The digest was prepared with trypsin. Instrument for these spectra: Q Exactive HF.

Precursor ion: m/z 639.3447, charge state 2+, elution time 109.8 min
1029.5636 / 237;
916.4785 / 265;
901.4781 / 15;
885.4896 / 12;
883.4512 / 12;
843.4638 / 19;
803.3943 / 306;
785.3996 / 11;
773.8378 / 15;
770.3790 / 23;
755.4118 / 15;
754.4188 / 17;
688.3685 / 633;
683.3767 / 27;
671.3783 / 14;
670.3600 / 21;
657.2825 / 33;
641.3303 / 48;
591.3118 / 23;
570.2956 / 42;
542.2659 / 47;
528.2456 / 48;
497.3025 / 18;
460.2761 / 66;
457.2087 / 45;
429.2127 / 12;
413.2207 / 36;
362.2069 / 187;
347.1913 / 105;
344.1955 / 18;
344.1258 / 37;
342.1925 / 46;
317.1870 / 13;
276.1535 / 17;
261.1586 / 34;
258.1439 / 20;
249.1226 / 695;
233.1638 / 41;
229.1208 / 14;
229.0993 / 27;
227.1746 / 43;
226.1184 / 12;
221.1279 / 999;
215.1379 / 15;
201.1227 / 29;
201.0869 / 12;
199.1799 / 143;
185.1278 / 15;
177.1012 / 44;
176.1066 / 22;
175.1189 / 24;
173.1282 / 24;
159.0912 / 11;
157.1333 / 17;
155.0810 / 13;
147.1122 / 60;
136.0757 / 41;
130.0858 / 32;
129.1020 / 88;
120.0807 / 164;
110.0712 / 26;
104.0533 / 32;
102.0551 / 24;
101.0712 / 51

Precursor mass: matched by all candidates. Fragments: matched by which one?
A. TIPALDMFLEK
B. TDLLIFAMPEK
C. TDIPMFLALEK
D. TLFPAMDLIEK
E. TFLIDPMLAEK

Select E (TFLIDPMLAEK). Tally of matched b and y ions: 3 for A, 2 for B, 3 for C, 5 for D and 11 for E.

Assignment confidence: 99%
Marked peaks: 102.06 [immonium E]; 104.05 [immonium M]; 120.08 [immonium F]; 129.10 [y1-H2O+]; 130.09 [y1-NH3+]; 147.11 [y1+]; 157.13 [internal LA-CO]; 185.13 [internal LA]; 199.18 [internal LI-CO]; 201.09 [internal AE]; 221.13 [a2+]; 227.17 [internal LI]; 229.10 [internal PM]; 233.16 [internal FL-CO]; 249.12 [b2+]; 258.14 [y2-H2O+]; 261.16 [internal FL]; 276.15 [y2+]; 344.13 [internal DPM]; 344.20 [b3-H2O+]; 347.19 [y3+]; 362.21 [b3+]; 413.22 [internal PMLA]; 457.21 [internal IDPM]; 460.28 [y4+]; 542.27 [internal PMLAE]; 591.31 [y5+]; 670.36 [y6-H2O+]; 688.37 [y6+]; 803.39 [y7+]; 916.48 [y8+]; 1029.56 [y9+]